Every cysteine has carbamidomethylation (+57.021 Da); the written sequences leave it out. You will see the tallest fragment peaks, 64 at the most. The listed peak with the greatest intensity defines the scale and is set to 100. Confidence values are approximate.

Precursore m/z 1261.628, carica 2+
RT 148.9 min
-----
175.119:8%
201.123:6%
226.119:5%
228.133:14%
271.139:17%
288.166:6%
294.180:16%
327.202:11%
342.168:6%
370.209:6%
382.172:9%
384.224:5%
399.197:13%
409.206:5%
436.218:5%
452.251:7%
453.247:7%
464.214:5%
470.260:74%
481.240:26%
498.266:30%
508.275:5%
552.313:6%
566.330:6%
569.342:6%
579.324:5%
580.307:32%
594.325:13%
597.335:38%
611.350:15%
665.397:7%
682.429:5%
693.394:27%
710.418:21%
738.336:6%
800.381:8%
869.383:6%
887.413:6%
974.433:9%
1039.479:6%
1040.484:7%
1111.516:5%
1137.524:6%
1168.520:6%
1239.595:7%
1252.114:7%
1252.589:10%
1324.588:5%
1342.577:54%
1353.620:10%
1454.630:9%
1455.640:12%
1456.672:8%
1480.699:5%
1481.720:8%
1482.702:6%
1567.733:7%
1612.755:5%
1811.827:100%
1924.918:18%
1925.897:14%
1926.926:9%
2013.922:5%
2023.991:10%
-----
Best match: GNVQVVIPFLTESYSSSQDPPEK as its M+1 isotope (confidence 90%)
PTMs: none
Theoretical neutral mass: 2520.2384 Da
Share of listed intensity explained: 65%
Backbone bonds with an ion: 12 of 22
Protein: Ubiquitin-like modifier-activating enzyme 1 (UBA1, P22314)
Position in protein: 605-627
Precursor neutral mass: 2521.241 Da (M+1 peak)
Stretches of unproven order: G1-V3, P8-F9, T11-S13, S17-D19, P20-K23
Ions assigned: 470.260 [y4], 800.381 [y7], 887.413 [y8], 974.433 [y9], 1137.524 [y10], 1454.630 [y13], 1567.733 [y14], 1811.827 [y16], 1924.918 [y17], 2023.991 [y18], 271.139 [b3], 399.197 [b4], 498.266 [b5], 597.335 [b6], 710.418 [b7], 452.251 [y4-H2O], 869.383 [y8-H2O], 382.172 [b4-NH3], 481.240 [b5-NH3], 579.324 [b6-H2O], 580.307 [b6-NH3], 693.394 [b7-NH3], 569.342 [a6], 682.429 [a7], 1252.114 [p-H2O++], 1252.589 [p-NH3++], 228.133 [VQ internal], 327.202 [VQV internal], 1455.640 [y13 isotope]

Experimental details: Source species: Homo sapiens. Sample conditions: material: colon mucosal biopsy (sigmoid colon); clinical group: healthy; treatment: formalin-fixed paraffin-embedded; time: 30 min at room temperature before stabilization; method: label-free nanoLC-MS/MS, Q Exactive Plus, positive HCD. Digestion: trypsin. The peptide ions were fragmented by HCD.